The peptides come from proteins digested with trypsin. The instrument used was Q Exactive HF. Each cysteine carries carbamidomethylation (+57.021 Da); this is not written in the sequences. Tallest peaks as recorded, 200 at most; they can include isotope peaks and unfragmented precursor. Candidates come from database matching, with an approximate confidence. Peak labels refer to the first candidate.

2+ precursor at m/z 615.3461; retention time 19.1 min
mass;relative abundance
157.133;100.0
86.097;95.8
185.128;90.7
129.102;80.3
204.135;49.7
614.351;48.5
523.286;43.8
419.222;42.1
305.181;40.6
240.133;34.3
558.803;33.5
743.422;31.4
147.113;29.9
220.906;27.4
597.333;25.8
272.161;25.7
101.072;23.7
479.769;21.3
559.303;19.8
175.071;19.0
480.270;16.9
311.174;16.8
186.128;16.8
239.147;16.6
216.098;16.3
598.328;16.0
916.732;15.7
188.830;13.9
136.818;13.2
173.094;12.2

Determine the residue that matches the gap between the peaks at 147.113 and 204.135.
The residue mass of glycine (G) is 57.021, which matches the gap of 57.022.

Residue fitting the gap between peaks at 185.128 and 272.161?
Spacing 87.033 -> serine (S), residue mass 87.032.

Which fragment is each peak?
y1 = 147.113, y2 = 204.135, y3 = 305.181, y4 = 419.222, y9^2 = 479.769, y10^2 = 523.286, y11^2 = 558.803, b2 = 185.128, b3 = 272.161, y1-H2O = 129.102, b6-H2O = 597.333, a2 = 157.133, int(SS) = 175.071, int(SQ) = 216.098, int(PVN) = 311.174, imm L/I = 86.097, imm Q = 101.072, y9^2 isotope = 480.270, y11^2 isotope = 559.303

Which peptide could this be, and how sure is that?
{"LASSQKPVNTGK": "99%"}

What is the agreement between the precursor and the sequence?
+0.1 ppm, based on a calculated m/z of 615.3461.

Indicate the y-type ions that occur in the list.
y1, y2, y3, y4, y9, y10 and y11.